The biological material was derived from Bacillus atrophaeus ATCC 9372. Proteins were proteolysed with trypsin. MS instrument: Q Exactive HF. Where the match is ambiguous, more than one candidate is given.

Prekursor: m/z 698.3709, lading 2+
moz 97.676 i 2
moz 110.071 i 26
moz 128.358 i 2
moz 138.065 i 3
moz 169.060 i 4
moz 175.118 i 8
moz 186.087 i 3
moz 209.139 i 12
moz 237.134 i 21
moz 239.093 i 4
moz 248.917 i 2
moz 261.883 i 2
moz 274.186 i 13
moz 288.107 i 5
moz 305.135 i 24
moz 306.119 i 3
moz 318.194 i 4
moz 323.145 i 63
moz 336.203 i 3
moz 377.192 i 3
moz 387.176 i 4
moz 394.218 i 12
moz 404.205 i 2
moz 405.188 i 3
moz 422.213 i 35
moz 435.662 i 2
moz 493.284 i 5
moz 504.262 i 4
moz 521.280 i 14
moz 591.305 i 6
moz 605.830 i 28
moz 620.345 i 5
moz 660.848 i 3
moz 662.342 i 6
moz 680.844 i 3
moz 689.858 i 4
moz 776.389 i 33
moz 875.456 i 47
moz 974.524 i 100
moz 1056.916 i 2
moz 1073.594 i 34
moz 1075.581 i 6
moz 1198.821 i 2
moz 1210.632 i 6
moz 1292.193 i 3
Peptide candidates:
1) GQHVVVNASTEVR [0.99]
Mods: none; Formula: C58H98N20O20; Calculated monoisotopic mass: 1394.7266 Da; Precursor error: +0.4 ppm; Matched intensity: 90%; Bonds covered: 9 of 12; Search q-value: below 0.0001; Source protein: Aminopeptidase (BATR1942_04990, A0ABM5LW09); Location: 25-37; Order taken from the database: G1-Q2, S9-E11
Explained peaks:
974.524: y9+
323.145: b3+
875.456: y8+
422.213: b4+
1073.594: y10+
776.389: y7+
605.830: y11++
110.071: H immonium
305.135: b3-H2O+
237.134: internal-HV
521.280: b5+
274.186: y2+
394.218: b8-H2O++
209.139: internal-HV-CO
175.118: y1+
591.305: y5+
662.342: y6+
620.345: b6+
493.284: a5+
169.060: b2-NH3+
689.858: p-NH3++
336.203: internal-HVV
186.087: b2+
405.188: b4-NH3+
660.848: y12-H2O++
306.119: b3-NH3+
404.205: b4-H2O+